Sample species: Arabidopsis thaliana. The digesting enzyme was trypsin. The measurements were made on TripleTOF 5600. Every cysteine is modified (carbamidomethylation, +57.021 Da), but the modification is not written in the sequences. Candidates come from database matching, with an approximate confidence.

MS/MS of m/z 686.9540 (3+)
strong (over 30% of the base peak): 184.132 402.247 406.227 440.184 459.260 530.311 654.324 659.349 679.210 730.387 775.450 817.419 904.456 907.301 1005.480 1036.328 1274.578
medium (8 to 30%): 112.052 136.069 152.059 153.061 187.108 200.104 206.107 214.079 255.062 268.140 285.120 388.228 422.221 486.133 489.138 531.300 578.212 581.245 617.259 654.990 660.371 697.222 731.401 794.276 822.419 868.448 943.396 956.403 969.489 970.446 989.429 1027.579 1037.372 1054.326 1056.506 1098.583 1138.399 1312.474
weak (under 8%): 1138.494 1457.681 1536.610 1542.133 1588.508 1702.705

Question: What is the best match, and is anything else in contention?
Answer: ERS[+79.9663]EDPMETSSAEAGGGIR
Conf.: 99%

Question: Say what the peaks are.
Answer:
268.140 → b2-H2O
402.247 → y4
530.311 → y6
578.212 → b9++
659.349 → y7
679.210 → b5-H2O
697.222 → b5
730.387 → y8
794.276 → b6
817.419 → y9
904.456 → y10
907.301 → b7-H2O
956.403 → y18-H2O++

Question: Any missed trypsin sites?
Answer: 1, C-terminal to R2.

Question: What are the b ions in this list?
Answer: b5, b6 and b9.

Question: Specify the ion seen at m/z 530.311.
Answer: mz=530.311; ion=y6; description=the last 6 residues (AGGGIR), charge 1+